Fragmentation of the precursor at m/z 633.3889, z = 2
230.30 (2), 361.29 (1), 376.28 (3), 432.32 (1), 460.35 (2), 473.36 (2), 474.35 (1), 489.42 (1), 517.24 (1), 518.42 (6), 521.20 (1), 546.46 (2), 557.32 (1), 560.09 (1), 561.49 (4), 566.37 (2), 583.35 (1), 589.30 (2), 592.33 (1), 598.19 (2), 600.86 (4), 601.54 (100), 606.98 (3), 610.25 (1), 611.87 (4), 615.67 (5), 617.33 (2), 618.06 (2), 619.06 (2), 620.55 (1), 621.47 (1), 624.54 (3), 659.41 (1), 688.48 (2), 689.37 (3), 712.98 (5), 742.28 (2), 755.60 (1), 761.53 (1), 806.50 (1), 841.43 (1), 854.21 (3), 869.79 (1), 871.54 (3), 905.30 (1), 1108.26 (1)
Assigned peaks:
* 376.28 = y1
* 624.54 = prec-H2O^2+
* 546.46 = y3
Interpretation: [TMT6plex]-MVM[Oxidation]LGLK[TMT6plex]
Confidence in the match: high
Alternatives: none in contention
Precursor error: -1.6 ppm | Source protein: Valine--tRNA ligase (VARS1, P26640) | Position in protein: 833-839 | Stretches of unproven order: M1-L4, G5-L6

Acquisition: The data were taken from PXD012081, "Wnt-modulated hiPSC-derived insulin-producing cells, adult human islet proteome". This one is from Homo sapiens. Sample details: run type: fraction series; material: hiPSC-derived pancreatic endocrine cells and adult pancreatic islets (mixed in TMT pool); extract: basic pH reversed-phase peptide fraction. The digestion used trypsin. Run on Orbitrap Fusion, fragmented with CID. MS2 resolution: low (0.5 m/z tolerance).